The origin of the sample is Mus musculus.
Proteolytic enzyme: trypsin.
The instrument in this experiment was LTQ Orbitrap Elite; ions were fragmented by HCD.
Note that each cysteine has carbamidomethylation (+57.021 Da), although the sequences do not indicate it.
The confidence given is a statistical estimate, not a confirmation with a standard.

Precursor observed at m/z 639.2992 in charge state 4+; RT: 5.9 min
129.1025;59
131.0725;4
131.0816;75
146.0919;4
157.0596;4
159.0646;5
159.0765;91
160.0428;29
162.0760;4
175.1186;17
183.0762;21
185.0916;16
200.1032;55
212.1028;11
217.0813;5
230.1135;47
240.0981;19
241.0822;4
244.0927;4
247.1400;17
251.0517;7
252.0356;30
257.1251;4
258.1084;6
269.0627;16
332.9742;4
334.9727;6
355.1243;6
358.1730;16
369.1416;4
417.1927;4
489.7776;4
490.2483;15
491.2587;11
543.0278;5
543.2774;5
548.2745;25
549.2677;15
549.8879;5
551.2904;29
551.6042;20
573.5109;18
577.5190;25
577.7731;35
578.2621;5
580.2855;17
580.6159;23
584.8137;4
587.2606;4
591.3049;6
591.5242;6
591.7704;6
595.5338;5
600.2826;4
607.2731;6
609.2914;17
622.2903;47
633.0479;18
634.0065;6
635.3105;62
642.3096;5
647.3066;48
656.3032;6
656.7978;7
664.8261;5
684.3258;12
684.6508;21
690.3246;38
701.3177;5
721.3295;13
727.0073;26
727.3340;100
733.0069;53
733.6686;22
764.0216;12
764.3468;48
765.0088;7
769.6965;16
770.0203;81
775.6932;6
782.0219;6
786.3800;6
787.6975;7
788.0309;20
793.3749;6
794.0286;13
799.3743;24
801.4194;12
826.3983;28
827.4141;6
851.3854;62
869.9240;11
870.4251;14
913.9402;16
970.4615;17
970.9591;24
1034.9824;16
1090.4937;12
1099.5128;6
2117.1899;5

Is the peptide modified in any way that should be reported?
Nope.

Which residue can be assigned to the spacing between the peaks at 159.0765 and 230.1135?
A difference of 71.0370 is observed; it matches alanine (A), residue mass 71.0371.

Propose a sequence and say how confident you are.
* SAAQQENSSPSRGSSTKSESGGTSAR | 99%

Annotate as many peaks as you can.
y1 +R = 175.12 | y5 = 491.26 | y6 +G = 548.27 | y7 +S = 635.31 | y8 +E = 764.35 | y9 +S = 851.39 | y10^2 +K = 490.25 | y14^2 = 656.30 | y17^2 +PSR = 826.40 | y18^2 +S = 869.92 | y18^3 = 580.29 | y19^3 +S = 609.29 | y20^2 +N = 970.46 | y20^3 = 647.31 | y21^2 +E = 1034.98 | y21^3 = 690.32 | y22^3 +Q = 733.01 | y23^3 +Q = 775.69 | y24^3 +A = 799.37 | b2 +SA = 159.08 | b3 +A = 230.11 | b4 +Q = 358.17 | b12^2 = 622.29 | b25^3 = 794.03 | y9-H2O^2 = 417.19 | y22-NH3^2 = 1090.49 | b3-H2O = 212.10 | a2 = 131.08 | int. SP = 185.09 | int. AQ = 200.10 | int. SE = 217.08 | int. QE-H2O = 240.10 | int. EN = 244.09 | int. QQ = 257.13 | int. QE = 258.11 | y18^3 M+1 = 580.62 | y18^2 M+1 = 870.43 | y20^2 M+1 = 970.96

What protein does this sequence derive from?
CDKN2A-interacting protein (Cdkn2aip, Q8BI72), residues 161 to 186.

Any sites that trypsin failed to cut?
It contains 2, located after R12 and K17.

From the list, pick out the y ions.
y1, y5, y6, y7, y8, y9, y10, y14, y17, y18, y19, y20, y21, y22, y23 and y24.